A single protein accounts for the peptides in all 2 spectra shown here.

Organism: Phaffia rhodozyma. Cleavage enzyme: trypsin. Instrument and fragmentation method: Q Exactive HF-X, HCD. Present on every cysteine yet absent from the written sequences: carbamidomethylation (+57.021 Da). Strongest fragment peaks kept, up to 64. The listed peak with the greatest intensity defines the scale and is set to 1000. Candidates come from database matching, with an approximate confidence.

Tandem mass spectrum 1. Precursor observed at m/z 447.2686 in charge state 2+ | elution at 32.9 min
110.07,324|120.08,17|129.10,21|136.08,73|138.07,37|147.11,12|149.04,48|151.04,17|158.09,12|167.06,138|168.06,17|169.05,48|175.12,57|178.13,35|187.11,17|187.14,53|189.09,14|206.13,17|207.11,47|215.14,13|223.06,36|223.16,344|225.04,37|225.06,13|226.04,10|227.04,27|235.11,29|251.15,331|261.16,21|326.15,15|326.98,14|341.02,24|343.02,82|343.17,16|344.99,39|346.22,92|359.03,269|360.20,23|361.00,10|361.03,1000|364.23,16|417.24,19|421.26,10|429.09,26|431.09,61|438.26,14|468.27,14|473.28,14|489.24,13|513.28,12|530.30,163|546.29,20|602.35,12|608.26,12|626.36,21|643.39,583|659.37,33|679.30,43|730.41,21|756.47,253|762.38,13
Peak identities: 175.12: y(1), 360.20: y(3), 473.28: y(4), 530.30: y(5), 643.39: y(6), 756.47: y(7), 251.15: b(2), 364.23: b(3), 421.26: b(4), 158.09: y(1)-17, 343.17: y(3)-17, 513.28: y(5)-17, 626.36: y(6)-17, 346.22: b(3)-18, 223.16: a(2), 438.26: precursor-18^2+, 110.07: imm. H
ID: HLLGLGQR (high)

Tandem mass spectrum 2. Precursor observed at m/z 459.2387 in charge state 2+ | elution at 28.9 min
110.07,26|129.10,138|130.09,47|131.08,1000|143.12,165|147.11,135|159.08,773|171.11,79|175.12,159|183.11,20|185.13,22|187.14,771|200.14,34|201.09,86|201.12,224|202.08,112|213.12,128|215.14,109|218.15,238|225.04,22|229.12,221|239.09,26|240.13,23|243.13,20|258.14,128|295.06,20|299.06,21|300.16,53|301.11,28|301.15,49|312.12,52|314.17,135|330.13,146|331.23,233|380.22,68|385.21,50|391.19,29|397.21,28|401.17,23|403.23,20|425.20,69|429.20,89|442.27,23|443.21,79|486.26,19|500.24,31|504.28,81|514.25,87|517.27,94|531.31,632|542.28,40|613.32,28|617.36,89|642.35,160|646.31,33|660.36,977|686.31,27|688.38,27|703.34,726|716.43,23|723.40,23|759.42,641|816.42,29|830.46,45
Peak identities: 175.12: y(1), 403.23: y(3), 517.27: y(4), 646.31: y(5), 703.34: y(6), 816.42: y(7), 215.14: b(2), 686.31: y(6)-17, 187.14: a(2), 300.16: LGE internal, 301.11: GEN internal
ID: TLGENLDR (high)
Likely co-fragmented peptide: SAVEAELAK (2+, m/z 459.25): 147.11: y(1), 159.08: b(2), 218.15: y(2), 258.14: b(3), 331.23: y(3), 531.31: y(5), 660.36: y(6), 759.42: y(7), 830.46: y(8)

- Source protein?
  dihydroxy-acid dehydratase (A0A0F7SPN2).

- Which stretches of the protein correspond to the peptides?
  HLLGLGQR (146-153), TLGENLDR (445-452).

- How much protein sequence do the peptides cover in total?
  Covered residues: 16/651 (2%).